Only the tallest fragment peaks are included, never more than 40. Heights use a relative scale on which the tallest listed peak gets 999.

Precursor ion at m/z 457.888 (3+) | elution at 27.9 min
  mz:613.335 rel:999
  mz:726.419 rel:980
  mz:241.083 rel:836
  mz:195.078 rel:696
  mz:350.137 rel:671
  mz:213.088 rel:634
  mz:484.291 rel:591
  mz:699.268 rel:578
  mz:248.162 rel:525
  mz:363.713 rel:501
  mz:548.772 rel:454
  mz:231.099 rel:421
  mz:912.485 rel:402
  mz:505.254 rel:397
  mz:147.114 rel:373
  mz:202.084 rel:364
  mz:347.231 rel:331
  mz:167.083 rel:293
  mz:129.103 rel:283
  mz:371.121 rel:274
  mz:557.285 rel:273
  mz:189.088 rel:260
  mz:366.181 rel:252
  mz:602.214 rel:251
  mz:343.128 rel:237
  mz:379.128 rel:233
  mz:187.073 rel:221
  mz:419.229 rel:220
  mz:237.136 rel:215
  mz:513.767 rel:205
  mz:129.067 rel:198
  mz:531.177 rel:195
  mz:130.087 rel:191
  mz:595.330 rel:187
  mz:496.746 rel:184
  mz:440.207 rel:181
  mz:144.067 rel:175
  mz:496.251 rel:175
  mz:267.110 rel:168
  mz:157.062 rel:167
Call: Q(+0.98)ESNGEIEHVTK (95%)
Mods: deamidation on Q1 | Chemical formula: C56H90N16O24 | Explained intensity: 62% | Bond coverage: 9 of 11 | Source protein: Condensin-2 complex subunit D3 (NCAPD3, P42695) | Species: Homo sapiens | Residues the ladder does not order: Q1-E2, G5-E6
Annotation: y1-H2O 129.10, y1-NH3 130.09, y1 147.11, GE internal 187.07, SN internal 202.08, a2 231.10, HV internal 237.14, b2-H2O 241.08, y2 248.16, EH internal 267.11, y3 347.23, y6++ 363.71, EHV internal 366.18, y7-H2O++ 419.23, y4 484.29, y9-NH3++ 505.25, y9++ 513.77, y10-NH3++ 548.77, y10++ 557.29, y5 613.34, y6 726.42, y8 912.49

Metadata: The sample originates from Homo sapiens. The method of fragmentation was HCD.